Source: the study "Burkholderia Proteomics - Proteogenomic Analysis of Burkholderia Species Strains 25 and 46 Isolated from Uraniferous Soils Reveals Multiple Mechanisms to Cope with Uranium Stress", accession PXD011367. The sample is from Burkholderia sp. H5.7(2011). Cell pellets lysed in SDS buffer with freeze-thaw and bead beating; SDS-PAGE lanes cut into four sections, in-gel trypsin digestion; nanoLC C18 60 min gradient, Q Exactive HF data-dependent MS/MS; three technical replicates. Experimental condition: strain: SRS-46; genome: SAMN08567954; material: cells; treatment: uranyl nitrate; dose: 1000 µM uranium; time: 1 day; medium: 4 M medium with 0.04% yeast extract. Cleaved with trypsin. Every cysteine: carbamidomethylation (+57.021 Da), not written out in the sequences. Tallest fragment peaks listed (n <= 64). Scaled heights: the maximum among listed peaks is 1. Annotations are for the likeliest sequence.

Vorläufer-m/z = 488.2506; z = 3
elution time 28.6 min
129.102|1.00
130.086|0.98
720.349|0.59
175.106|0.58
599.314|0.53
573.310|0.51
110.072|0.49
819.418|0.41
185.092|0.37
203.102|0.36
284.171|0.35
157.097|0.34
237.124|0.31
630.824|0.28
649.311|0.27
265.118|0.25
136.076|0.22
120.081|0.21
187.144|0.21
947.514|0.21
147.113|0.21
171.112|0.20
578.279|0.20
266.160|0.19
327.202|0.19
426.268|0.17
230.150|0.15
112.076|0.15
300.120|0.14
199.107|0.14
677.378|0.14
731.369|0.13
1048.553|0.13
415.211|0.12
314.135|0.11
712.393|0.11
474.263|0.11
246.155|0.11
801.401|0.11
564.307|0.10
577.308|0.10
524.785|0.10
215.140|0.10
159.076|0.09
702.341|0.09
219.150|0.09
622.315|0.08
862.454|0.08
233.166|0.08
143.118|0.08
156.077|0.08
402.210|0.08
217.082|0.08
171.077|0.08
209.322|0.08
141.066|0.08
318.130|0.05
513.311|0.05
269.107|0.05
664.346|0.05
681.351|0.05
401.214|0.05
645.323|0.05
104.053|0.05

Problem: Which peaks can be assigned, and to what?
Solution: 147.113 [y1], 284.171 [y2], 415.211 [y3], 578.279 [y4], 649.311 [y5], 720.349 [y6], 819.418 [y7], 947.514 [y8], 474.263 [y8^2], 1048.553 [y9], 524.785 [y9^2], 573.310 [y10^2], 630.824 [y11^2], 681.351 [y12^2], 203.102 [b2], 318.130 [b3], 129.102 [y1-H2O], 130.086 [y1-NH3], 266.160 [y2-H2O], 564.307 [y10-H2O^2], 622.315 [y11-NH3^2], 185.092 [b2-H2O], 300.120 [b3-H2O], 175.106 [a2], 143.118 [int(VA-CO)], 171.112 [int(VA)], 199.107 [int(PT)], 217.082 [int(TD)], 230.150 [int(TK)], 269.107 [int(MH)], 314.135 [int(TDP)], 327.202 [int(PTK)], 426.268 [int(PTKV)], 104.053 [immonium M], 110.072 [immonium H], 136.076 [immonium Y]

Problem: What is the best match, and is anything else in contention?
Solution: TTDPTKVAAYMHK
Estimated confidence: 0.99
Other possibilities: -

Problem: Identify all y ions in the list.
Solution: y1, y2, y3, y4, y5, y6, y7, y8, y9, y10, y11 and y12.

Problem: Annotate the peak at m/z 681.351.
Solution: The ion y12^2 accounts for m/z 681.351: the last 12 residues (TDPTKVAAYMHK), charge 2+.

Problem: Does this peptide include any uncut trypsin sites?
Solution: Count: 1. Location: after K6.